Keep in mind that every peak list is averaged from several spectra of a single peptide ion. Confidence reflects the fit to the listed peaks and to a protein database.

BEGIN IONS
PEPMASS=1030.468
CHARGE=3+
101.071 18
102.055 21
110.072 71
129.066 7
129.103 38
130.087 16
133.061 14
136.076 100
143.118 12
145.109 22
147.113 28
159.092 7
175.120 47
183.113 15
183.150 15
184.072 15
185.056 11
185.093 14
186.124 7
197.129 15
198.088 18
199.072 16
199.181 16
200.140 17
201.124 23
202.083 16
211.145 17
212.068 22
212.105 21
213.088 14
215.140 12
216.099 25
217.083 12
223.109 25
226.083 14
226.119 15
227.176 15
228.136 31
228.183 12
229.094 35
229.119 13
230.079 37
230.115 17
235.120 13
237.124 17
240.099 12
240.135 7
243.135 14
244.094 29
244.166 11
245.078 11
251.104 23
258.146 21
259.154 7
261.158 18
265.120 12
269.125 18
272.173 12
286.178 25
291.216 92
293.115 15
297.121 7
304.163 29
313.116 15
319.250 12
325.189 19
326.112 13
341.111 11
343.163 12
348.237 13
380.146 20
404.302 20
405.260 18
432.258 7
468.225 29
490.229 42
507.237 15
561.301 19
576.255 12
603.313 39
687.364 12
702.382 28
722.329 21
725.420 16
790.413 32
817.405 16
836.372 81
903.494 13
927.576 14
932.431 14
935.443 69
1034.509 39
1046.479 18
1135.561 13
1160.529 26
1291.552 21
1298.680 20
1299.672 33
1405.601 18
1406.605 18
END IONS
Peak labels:
mz,ion
175.120,y1
304.163,y2
490.229,y4
603.313,y5
702.382,y6
817.405,y7
932.431,y8
1046.479,y9
1160.529,y10
1291.552,y11
1405.601,y12
507.237,b4
722.329,b6
836.372,b7
935.443,b8
1034.509,b9
1135.561,b10
576.255,b5-H2O
240.135,int SGI-H2O
258.146,int SGI
380.146,int YES
101.071,imm(Q)
102.055,imm(E)
136.076,imm(Y)
145.109,whole tag
259.154,int SGI M+1
1406.605,y12 M+1
Plausible peptides: {"(itraq4)-SSGMSQNVVTYESGINMNNDDVLGEER": "99%"}
Theoretical neutral mass: 3088.3835 Da
Matched intensity: 36%

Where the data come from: The specimen is from Plasmodium falciparum. How were the ions fragmented? By HCD.